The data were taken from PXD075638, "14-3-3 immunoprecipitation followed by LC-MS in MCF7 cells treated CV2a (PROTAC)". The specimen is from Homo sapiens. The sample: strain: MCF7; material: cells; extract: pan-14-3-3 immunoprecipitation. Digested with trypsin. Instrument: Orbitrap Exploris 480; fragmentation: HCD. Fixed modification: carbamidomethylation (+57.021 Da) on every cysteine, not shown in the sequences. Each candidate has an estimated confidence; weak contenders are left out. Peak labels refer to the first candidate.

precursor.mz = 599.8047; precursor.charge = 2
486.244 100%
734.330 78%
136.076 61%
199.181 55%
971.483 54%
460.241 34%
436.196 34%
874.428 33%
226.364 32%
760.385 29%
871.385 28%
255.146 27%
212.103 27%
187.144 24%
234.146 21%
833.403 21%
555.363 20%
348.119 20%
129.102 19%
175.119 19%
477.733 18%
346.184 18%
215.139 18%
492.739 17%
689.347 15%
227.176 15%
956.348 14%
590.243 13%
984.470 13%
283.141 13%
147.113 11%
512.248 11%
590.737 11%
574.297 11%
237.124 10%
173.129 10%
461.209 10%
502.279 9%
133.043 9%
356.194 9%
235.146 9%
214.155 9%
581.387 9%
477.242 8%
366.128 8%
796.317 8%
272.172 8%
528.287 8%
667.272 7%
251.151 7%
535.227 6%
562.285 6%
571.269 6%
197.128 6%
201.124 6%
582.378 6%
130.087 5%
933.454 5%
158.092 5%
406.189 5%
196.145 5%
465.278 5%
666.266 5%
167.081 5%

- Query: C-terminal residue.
  Arginine, i.e. R.

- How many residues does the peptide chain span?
  11 residues.

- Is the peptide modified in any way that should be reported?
  Affirmative: deamidation on N7.

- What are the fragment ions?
  175.119 -> y(1); 346.184 -> y(4); 461.209 -> y(5); 574.297 -> y(6); 734.330 -> y(7); 871.385 -> y(8); 436.196 -> y(8) 2+; 984.470 -> y(9); 492.739 -> y(9) 2+; 215.139 -> b(2); 465.278 -> b(4); 158.092 -> y(1)-NH3; 197.128 -> b(2)-H2O; 187.144 -> a(2); 133.043 -> imm(C(cam))

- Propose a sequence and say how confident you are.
  TIIHCLN[Deamidated]GGGR
Probability correct: 99%

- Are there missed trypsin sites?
  No.

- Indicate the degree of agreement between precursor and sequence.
  Calc. m/z 599.8035, error +2.0 ppm.